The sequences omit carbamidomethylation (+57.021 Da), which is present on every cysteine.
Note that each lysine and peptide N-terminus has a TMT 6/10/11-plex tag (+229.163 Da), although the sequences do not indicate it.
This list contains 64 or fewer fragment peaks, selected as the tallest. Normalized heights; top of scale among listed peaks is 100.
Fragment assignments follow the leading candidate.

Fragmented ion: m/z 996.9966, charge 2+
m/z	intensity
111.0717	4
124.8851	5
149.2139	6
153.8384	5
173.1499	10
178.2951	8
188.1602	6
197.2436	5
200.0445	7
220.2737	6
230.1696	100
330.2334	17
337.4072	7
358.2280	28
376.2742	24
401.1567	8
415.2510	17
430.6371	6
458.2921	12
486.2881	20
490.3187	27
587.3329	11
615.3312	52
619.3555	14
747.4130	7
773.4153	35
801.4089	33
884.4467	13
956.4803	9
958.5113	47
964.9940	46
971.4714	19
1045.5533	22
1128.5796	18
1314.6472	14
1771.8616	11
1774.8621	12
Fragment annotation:
230.1696 → cleaved tag
615.3312 → b4
958.5113 → y6
964.9940 → p-CH4SO++
773.4153 → a5
801.4089 → b5
358.2280 → b1
490.3187 → y2
376.2742 → y1
1045.5533 → y7
486.2881 → b3
971.4714 → b7-CH4SO
1128.5796 → y8-CH4SO
330.2334 → a1
415.2510 → b2
619.3555 → y3
884.4467 → b6-CH4SO
458.2921 → a3
587.3329 → a4
747.4130 → y4
Best match: QGAEWM(ox)SPNQENK
Confidence in the match: 99%
Chemical formula: C79[13C]8H135N21[15N]2O28S
Precursor error: +0.5 ppm
Cleavages seen: 11 of 12
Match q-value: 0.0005
Observed mass: 1991.979 Da

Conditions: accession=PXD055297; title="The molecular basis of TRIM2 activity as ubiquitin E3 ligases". Organisms in this study: Homo sapiens and Mus musculus. The sample: method: TMT isobaric labelling, high pH reversed-phase fractionation, nanoLC-MS/MS DDA; fraction: fraction 10. Digestion: trypsin. Fragmentation technique: HCD.